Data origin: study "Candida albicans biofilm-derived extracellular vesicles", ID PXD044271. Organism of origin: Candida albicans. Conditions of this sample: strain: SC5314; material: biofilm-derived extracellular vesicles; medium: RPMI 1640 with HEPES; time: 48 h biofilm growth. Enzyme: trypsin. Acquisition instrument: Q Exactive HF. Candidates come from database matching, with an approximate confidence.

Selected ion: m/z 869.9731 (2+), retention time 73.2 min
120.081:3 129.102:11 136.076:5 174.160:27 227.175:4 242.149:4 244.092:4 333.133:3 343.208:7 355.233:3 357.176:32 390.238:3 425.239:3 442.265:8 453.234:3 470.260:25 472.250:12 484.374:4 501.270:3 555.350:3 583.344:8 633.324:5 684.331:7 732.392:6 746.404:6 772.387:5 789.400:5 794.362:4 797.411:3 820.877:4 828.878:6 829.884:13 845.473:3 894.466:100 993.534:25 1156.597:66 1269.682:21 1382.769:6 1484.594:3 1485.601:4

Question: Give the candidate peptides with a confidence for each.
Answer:
- LDQLIYVPLPDEPAR (prob. 99%)

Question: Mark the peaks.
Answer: y8 = 894.466 | y10 = 1156.597 | b3 = 357.176 | b4 = 470.260 | y9 = 993.534 | y11 = 1269.682 | y4 = 472.250 | b5 = 583.344 | a4 = 442.265 | y6 = 684.331 | y3 = 343.208 | b6 = 746.404 | y12 = 1382.769 | Y immonium = 136.076 | DQ internal = 244.092 | LI internal = 227.175 | QL internal = 242.149 | QLI internal = 355.233 | b7 = 845.473 | LIY internal = 390.238 | a5 = 555.350 | y7 = 797.411 | b4-NH3 = 453.234

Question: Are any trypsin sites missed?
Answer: No missed sites.

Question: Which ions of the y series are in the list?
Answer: y3, y4, y6, y7, y8, y9, y10, y11 and y12.

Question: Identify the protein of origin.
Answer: AAA family ATPase (CDC48, Q59WG3), residues 650 to 664.